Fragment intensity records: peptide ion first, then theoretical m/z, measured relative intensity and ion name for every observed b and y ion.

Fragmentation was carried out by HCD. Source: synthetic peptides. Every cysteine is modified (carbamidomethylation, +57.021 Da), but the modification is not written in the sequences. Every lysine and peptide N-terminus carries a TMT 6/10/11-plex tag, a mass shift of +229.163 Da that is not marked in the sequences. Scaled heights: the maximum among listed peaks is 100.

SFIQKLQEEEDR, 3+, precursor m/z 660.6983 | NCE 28
175.119=93 "y1";
290.146=75 "y2";
317.202=8 "b1";
419.188=17 "y3";
464.271=9 "b2";
531.839=21 "b5^2";
548.231=15 "y4";
577.355=7 "b3";
588.381=31 "b6^2";
638.341=4 "y8^2";
652.411=29 "b7^2";
677.274=6 "y5";
716.932=33 "b8^2";
758.912=5 "y10^2";
781.453=32 "b9^2";
805.332=6 "y6";
832.446=12 "y11^2";
845.974=82 "b10^2";
903.488=100 "b11^2";
918.416=5 "y7"

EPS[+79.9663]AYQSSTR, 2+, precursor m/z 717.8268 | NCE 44
175.119=66 "y1";
276.167=7 "y2";
359.213=100 "b1";
363.199=7 "y3";
450.231=11 "y4";
456.266=7 "b2";
578.289=8 "y5";
741.353=5 "y6";
812.390=10 "y7"

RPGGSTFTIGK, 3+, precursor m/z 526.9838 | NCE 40
193.639=2 "b1^2";
270.676=1 "b3^2";
299.187=2 "b4^2";
342.703=3 "b5^2";
376.276=22 "y1";
386.271=11 "b1";
393.227=13 "b6^2";
433.297=100 "y2";
466.761=13 "b7^2";
517.285=17 "b8^2";
546.381=39 "y3";
573.827=3 "b9^2";
597.340=2 "y10^2";
602.338=3 "b10^2";
647.429=28 "y4";
684.399=3 "b5";
785.447=8 "b6";
794.497=5 "y5";
932.515=6 "b7";
1033.563=7 "b8";
1146.647=2 "b9";
1193.673=2 "y10";
1203.668=2 "b10"

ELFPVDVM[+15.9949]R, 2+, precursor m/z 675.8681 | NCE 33
175.119=47 "y1";
322.154=2 "y2";
359.213=61 "b1";
421.223=49 "y3";
472.297=53 "b2";
619.365=100 "b3";
716.418=3 "b4";
732.371=12 "y6";
879.439=5 "y7";
930.513=77 "b6";
992.523=5 "y8";
1029.582=11 "b7";
1176.617=2 "b8"

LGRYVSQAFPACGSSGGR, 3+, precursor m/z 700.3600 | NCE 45
175.119=96 "y1";
232.140=8 "y2";
278.692=23 "b3^2";
289.162=15 "y3";
343.254=37 "b1";
360.224=6 "b4^2";
376.194=15 "y4";
400.276=19 "b2";
453.274=18 "b6^2";
463.226=10 "y5";
517.303=73 "b7^2";
520.247=37 "y6";
552.822=54 "b8^2";
556.377=8 "b3";
626.356=31 "b9^2";
674.882=8 "b10^2";
680.278=46 "y7";
710.401=10 "b11^2";
719.440=6 "b4";
751.315=54 "y8";
818.509=5 "b5";
848.368=100 "y9";
905.541=21 "b6";
995.436=19 "y10";
1033.599=21 "b7";
1104.636=16 "b8";
1251.705=7 "b9";
1281.564=8 "y13"

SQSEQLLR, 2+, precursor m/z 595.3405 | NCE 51
175.119=100 "y1";
288.203=12 "y2";
317.202=33 "b1";
401.287=7 "y3";
445.261=46 "b2";
529.346=12 "y4";
532.293=47 "b3";
658.388=2 "y5";
661.335=64 "b4";
745.420=4 "y6";
789.394=25 "b5";
873.479=2 "y7";
902.478=1 "b6"

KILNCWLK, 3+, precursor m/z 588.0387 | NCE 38
294.218=45 "b1^2";
350.760=61 "b2^2";
376.276=98 "y1";
407.302=75 "b3^2";
464.323=56 "b4^2";
489.360=100 "y2";
544.339=82 "b5^2";
587.428=16 "b1";
637.378=42 "b6^2";
675.439=53 "y3";
693.920=30 "b7^2";
700.512=12 "b2";
813.596=9 "b3";
835.470=26 "y4";
927.639=13 "b4";
949.513=35 "y5";
1062.597=13 "y6";
1087.670=6 "b5";
1175.681=8 "y7"

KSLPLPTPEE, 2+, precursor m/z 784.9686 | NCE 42
148.060=5 "y1";
277.103=17 "y2";
374.156=100 "y3";
475.203=8 "y4";
499.344=64 "b5^2";
547.871=5 "b6^2";
572.256=2 "y5";
587.428=50 "b1";
598.394=3 "b7^2";
674.460=58 "b2";
787.544=53 "b3";
884.597=11 "b4";
997.681=19 "b5"